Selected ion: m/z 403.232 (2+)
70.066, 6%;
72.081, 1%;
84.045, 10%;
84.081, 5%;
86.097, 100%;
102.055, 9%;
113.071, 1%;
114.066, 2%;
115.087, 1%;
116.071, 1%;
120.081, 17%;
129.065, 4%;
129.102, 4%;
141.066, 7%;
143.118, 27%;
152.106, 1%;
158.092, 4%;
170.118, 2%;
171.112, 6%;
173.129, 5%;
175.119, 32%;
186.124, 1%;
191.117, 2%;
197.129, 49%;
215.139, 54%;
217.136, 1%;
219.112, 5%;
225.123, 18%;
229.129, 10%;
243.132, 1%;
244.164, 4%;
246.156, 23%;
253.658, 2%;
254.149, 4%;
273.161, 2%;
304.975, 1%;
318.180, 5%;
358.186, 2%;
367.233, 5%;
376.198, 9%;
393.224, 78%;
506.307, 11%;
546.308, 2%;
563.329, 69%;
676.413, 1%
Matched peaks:
| m/z | ion |
|---|---|
| 175.119 | y1 +R |
| 246.156 | y2 +A |
| 393.224 | y3 +F |
| 506.307 | y4 +L |
| 253.658 | y4(2+) |
| 563.329 | y5 +G |
| 676.413 | y6 +L |
| 243.132 | b2 +EL |
| 158.092 | y1-NH3 |
| 229.129 | y2-NH3 |
| 376.198 | y3-NH3 |
| 546.308 | y5-NH3 |
| 225.123 | b2-H2O |
| 102.055 | a1 |
| 215.139 | a2 |
| 143.118 | internal-LG-CO |
| 171.112 | internal-LG |
| 191.117 | internal-FA-CO |
| 219.112 | internal-FA |
| 318.180 | internal-GLF |
| 84.045 | imm. E-H2O |
| 86.097 | imm. L/I |
| 120.081 | imm. F |
Top candidate: ELGLFAR [near certain]
Modified residues: none
Protein: Uncharacterized protein (DPMN_037743, A0A9D4RPH0)
Observed mass: 804.449 Da

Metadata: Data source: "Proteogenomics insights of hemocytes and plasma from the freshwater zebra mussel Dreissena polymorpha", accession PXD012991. This one is from Dreissena polymorpha. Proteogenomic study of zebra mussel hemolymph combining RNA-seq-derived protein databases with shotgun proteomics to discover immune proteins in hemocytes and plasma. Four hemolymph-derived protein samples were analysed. Digestion enzyme: trypsin. Tandem mass spectra were obtained on Q Exactive.